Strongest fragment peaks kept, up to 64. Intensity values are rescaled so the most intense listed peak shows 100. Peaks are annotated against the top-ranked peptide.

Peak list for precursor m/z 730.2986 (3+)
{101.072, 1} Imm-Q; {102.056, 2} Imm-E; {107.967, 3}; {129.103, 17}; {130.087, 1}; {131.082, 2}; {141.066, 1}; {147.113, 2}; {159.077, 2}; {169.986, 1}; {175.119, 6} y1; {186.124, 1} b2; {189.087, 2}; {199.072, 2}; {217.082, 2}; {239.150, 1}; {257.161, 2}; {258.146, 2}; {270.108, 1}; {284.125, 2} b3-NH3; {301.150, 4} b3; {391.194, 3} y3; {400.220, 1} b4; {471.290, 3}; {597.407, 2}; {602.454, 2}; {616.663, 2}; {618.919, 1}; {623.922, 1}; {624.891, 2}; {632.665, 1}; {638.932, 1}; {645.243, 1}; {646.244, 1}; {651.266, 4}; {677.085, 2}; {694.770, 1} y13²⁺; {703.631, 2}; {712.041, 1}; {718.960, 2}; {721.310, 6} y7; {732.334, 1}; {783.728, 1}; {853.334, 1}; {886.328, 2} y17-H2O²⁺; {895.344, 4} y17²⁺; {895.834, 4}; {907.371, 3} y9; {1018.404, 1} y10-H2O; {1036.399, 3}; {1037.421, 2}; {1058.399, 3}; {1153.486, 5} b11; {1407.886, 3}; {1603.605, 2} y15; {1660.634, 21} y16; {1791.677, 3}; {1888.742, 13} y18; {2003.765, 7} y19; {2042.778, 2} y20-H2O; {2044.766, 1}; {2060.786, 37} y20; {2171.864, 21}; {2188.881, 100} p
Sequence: KGDVEGSQSQDEGEGSGESER with a sodium ion in place of a proton (+21.982 Da); the site is not settled - 0.90
Measured neutral mass: 2187.874 Da

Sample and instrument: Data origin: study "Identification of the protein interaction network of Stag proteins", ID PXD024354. The biological material was derived from Homo sapiens. The sample: strain: HCT116 RAD21-mAID-mClover OsTIR1; material: chromatin-bound protein immunoprecipitate. Protease: trypsin. Instrument = Q Exactive. Charge deconvolution was applied to those fragments whose charge was readable.